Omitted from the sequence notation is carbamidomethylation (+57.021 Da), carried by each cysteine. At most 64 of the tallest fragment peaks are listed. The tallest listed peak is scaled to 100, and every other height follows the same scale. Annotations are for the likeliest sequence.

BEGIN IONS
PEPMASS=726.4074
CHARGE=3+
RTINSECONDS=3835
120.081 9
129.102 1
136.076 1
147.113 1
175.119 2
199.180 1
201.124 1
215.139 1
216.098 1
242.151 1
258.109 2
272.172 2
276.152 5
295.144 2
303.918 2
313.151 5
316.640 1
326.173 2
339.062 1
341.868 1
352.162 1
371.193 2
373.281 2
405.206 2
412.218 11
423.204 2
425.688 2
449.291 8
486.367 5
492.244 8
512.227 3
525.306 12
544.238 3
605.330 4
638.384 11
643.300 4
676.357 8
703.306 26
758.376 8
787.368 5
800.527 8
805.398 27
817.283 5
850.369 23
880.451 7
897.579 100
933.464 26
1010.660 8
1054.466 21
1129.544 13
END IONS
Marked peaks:
120.081: immonium F
129.102: y1-18
147.113: y1
216.098: SQ internal
258.109: EQ internal
295.144: FF internal
313.151: PSQ internal
326.173: b3-64
371.193: LEQ internal
373.281: y3
412.218: PSQV internal
423.204: AFFG internal
449.291: y8^2+
486.367: y4
525.306: PSQVI internal
638.384: PSQVIL internal
703.306: b6
800.527: y7
850.369: b7
897.579: y8
1010.660: y9
1054.466: b9
Matches:
#1 M[Oxidation]LEQNAFFGLLPSQVILLK, probability 99%
Modified residues: oxidation on M1
Chemical formula: C102H165N23O27S
Calculated mass: 2176.1966 Da
Error: +1.7 ppm
Matched intensity: 64%
Bond coverage: 9 of 18
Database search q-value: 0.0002
Protein: UTP-monosaccharide-1-phosphate uridylyltransferase (PPAR00522_LOCUS19656, A0A7S0VJK7)
Position in protein: 255-273
Observed mass: 2176.200 Da
Order not shown by the fragments: M1-A6, F8-G9, S13-V15

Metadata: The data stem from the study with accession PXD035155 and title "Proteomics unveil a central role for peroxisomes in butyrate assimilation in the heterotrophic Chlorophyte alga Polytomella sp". Sampled organism(s): Polytomella sp. SAG 198.80. Experimental condition: strain: SAG 198.80; material: cells; medium: HAP medium with acetate (1 gC/L); time: exponential growth phase. The proteins had been digested by trypsin. MS instrument: Q Exactive HF.